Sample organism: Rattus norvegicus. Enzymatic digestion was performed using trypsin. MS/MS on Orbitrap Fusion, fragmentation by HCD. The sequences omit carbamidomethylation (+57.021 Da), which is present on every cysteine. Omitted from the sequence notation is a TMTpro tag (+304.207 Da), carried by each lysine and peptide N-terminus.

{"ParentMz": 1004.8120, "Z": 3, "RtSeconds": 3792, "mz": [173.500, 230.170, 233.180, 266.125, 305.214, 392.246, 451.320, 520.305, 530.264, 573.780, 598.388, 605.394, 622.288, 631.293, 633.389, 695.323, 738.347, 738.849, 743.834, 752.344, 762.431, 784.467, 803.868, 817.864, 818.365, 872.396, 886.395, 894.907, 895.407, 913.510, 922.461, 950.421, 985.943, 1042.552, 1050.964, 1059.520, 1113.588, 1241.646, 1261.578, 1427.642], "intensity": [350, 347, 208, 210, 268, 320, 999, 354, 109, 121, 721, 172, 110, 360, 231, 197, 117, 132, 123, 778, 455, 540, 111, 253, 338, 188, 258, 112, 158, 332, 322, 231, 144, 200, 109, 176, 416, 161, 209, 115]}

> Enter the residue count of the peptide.
Residues: 19.

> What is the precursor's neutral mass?
Using (m/z − 1.00728) × 3, the mass is 3011.414 Da.

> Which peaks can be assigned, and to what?
HQ internal 266.125
cleaved tag 305.214
b1 392.246
y1 451.320
b2 520.305
b6²⁺ 530.264
b7²⁺ 573.780
y2 598.388
a3 605.394
b8-H2O²⁺ 622.288
b8²⁺ 631.293
b3 633.389
b9²⁺ 695.323
b10-NH3²⁺ 743.834
b10²⁺ 752.344
b4 762.431
y3 784.467
b11²⁺ 817.864
b11²⁺ 13C 818.365
b12²⁺ 886.395
y4 913.510
b5 922.461
b13²⁺ 950.421
b14²⁺ 985.943
y5 1042.552
b6 1059.520
y6 1113.588
y7 1241.646
b8 1261.578

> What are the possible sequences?
SQLECHSDQNMHQAEEWFK
Confidence in the match: 0.99
Next best: -

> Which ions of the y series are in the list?
y1, y2, y3, y4, y5, y6 and y7.